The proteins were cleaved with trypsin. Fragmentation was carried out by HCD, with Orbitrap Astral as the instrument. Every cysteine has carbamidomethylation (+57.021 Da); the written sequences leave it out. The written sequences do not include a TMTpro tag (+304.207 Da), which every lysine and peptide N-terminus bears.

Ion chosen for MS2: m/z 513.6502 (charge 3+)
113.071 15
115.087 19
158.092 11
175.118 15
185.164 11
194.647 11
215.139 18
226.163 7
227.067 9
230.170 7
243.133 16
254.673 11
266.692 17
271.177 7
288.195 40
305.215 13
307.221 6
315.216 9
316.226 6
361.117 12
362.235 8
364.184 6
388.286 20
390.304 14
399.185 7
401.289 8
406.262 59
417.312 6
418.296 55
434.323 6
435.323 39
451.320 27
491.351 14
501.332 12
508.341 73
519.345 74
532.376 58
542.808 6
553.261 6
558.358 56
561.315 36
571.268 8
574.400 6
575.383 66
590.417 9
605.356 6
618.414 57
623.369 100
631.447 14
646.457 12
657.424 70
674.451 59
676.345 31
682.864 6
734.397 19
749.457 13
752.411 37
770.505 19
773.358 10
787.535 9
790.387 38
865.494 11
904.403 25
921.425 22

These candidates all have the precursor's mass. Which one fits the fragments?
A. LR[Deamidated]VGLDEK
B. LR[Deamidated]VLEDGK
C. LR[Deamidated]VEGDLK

Choice B, LR[Deamidated]VLEDGK. The b and y ions that match come to 7 for A, 12 for B and 7 for C.

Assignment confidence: 90%
Peaks accounted for: y1 = 451.320 | y1++ = 226.163 | y2 = 508.341 | y2++ = 254.673 | y3 = 623.369 | y4 = 752.411 | y5 = 865.494 | b1 = 418.296 | b2 = 575.383 | b2++ = 288.195 | b3 = 674.451 | b4 = 787.535 | y3-H2O = 605.356 | y4-H2O = 734.397 | b2-NH3 = 558.358 | b3-NH3 = 657.424 | b4-NH3 = 770.505 | a1 = 390.304 | a3 = 646.457 | internal-LE-CO = 215.139 | internal-LE = 243.133 | intact tag = 305.215